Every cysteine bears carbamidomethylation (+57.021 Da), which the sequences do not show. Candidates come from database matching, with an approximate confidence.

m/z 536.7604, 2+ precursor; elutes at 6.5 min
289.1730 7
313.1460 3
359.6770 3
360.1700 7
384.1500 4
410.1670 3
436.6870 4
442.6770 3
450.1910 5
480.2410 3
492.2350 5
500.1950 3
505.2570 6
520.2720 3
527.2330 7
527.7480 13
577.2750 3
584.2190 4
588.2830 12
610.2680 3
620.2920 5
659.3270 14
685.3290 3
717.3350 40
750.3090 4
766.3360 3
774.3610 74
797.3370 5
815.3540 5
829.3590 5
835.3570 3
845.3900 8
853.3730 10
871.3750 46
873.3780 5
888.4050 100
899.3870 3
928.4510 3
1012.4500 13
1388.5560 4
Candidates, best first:
* AINGPDSEAAK (99%)
Mods: none
Share of listed intensity explained: 63%
Backbone bonds with an ion: 5 of 10
Species: Periconia digitata
Observed mass: 1071.506 Da
Stretches of unproven order: A1-I2, S7-K11
Annotation:
888.4050	y9
774.3610	y8
871.3750	y9-NH3
717.3350	y7
505.2570	y5
620.2920	y6
492.2350	y10-H2O^2
384.1500	NGPD internal
766.3360	b8-H2O
500.1950	PDSEA internal

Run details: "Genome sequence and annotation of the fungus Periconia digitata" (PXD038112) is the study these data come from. The origin of the sample is Periconia digitata. Conditions of this sample: strain: Y3 (CNCM I-4278); material: mycelium. enzyme=trypsin. The spectra were recorded on timsTOF Pro.